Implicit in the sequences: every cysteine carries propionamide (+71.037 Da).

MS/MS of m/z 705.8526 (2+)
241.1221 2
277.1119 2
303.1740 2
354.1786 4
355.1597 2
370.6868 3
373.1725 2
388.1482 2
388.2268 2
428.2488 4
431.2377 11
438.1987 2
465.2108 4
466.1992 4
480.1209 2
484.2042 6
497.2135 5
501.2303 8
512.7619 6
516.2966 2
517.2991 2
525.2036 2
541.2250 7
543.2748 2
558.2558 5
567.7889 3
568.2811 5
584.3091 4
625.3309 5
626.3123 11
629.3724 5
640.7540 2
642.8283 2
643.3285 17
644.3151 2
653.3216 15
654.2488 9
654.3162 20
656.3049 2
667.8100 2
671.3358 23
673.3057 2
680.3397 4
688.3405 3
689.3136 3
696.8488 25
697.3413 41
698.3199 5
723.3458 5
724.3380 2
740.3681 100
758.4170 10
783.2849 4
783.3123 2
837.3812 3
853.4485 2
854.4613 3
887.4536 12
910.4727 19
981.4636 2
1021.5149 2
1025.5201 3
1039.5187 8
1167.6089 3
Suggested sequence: QDKEGIPPDQQR (secure)
Formula: C58H95N19O22
Intensity explained: 67%
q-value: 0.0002
Measured neutral mass: 1409.691 Da
Order not shown by the fragments: Q1-D2, P7-D9, Q11-R12
Explained peaks: y2 at 303.1740, y3 at 431.2377, y6 at 740.3681, y6(2+) at 370.6868, y7 at 853.4485, y8 at 910.4727, y9 at 1039.5187, y10 at 1167.6089, y10(2+) at 584.3091, b4 at 501.2303, b5 at 558.2558, b6 at 671.3358, y6-NH3 at 723.3458, y9-H2O at 1021.5149, b3-H2O at 354.1786, b3-NH3 at 355.1597, b4-NH3 at 484.2042, b5-NH3 at 541.2250, b6-H2O at 653.3216, b6-NH3 at 654.3162, precursor-H2O(2+) at 696.8488, precursor-NH3(2+) at 697.3413, DKE internal at 373.1725, KEGI internal at 428.2488, PPDQ internal at 438.1987

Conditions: The sample was taken from Homo sapiens. Experimental condition: material: cerebral cortex; clinical group: Alzheimer disease; extract: sarkosyl-insoluble fraction. Digestion was done with trypsin. Spectra from timsTOF Pro.